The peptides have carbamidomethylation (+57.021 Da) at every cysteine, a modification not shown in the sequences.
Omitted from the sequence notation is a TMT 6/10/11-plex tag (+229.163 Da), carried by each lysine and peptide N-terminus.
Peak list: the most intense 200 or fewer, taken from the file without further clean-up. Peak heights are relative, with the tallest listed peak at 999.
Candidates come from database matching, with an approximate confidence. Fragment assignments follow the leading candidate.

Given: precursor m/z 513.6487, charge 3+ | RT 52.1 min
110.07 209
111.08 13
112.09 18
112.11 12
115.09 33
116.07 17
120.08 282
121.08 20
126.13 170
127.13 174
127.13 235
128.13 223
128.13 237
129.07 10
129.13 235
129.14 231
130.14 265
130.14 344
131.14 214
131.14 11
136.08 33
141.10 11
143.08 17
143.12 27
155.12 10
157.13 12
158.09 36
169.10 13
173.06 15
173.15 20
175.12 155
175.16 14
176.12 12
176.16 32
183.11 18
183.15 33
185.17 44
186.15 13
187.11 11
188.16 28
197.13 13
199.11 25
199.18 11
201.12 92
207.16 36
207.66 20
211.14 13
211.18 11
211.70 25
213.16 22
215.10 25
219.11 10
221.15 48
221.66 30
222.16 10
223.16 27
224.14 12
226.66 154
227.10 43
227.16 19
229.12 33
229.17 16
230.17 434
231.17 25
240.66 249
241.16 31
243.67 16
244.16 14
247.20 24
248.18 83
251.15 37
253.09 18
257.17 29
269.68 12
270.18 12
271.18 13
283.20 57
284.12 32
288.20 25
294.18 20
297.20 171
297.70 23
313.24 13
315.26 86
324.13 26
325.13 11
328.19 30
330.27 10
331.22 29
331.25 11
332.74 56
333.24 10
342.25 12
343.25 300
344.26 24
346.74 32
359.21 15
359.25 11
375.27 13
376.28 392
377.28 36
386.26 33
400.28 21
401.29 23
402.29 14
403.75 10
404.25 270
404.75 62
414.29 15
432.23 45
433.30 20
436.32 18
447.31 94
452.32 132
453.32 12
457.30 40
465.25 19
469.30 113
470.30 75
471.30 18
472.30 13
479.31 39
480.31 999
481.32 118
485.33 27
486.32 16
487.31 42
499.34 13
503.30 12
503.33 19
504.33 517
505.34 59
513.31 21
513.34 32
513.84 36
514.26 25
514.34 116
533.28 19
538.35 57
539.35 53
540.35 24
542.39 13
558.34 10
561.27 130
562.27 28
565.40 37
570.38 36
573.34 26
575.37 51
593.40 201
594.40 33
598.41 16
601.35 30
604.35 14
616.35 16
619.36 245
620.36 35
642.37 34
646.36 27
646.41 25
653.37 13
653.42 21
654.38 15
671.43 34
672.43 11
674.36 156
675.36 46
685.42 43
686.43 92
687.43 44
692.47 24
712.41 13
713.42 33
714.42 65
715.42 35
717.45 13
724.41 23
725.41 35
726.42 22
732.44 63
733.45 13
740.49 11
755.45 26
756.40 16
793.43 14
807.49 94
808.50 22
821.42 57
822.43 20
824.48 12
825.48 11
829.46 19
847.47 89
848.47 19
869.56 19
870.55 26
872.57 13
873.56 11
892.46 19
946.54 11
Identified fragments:
376.28: y1 +K
447.31: y2 +A
504.33: y3 +G
619.36: y4 +D
732.44: y5 +L
847.47: y6 +D
946.54: y7 +V
343.25: b1 +L
480.31: b2 +H
240.66: b2^2+
593.40: b3 +L
297.20: b3^2+
692.47: b4 +V
346.74: b4^2+
807.49: b5 +D
404.25: b5^2+
359.25: y1-NH3
486.32: y3-H2O
487.31: y3-NH3
244.16: y3-NH3^2+
601.35: y4-H2O
829.46: y6-H2O
315.26: a1
452.32: a2
565.40: a3
129.07: GA internal
173.06: DG internal
185.17: LV-CO internal
187.11: VD-CO internal
201.12: DL-CO internal
213.16: LV internal
215.10: VD internal
223.16: HL-CO internal
229.12: DL internal
251.15: HL internal
328.19: LVD internal
465.25: HLVD internal
110.07: immonium H
230.17: whole tag
126.13: tag reporter
127.13: tag reporter
127.13: tag reporter
128.13: tag reporter
128.13: tag reporter
129.13: tag reporter
129.14: tag reporter
130.14: tag reporter
130.14: tag reporter
131.14: tag reporter
131.14: tag reporter
111.08: immonium H isotope
231.17: whole tag isotope
241.16: b2^2+ isotope
297.70: b3^2+ isotope
344.26: b1 isotope
377.28: y1 isotope
404.75: b5^2+ isotope
453.32: a2 isotope
481.32: b2 isotope
505.34: y3 isotope
594.40: b3 isotope
620.36: y4 isotope
733.45: y5 isotope
808.50: b5 isotope
848.47: y6 isotope
Interpretation: LHLVDLDGAK (very high)
Modified residues: only the fixed ones; Theoretical neutral mass: 1537.9234 Da; Precursor error: +0.6 ppm; Backbone bonds with an ion: 9 of 9; Order taken from the database: none

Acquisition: The sample analysed here came from Synechococcus elongatus PCC 7942 = FACHB-805. Sample details: strain: PCC 7942. Cleaved with trypsin. The data come from Q Exactive HF.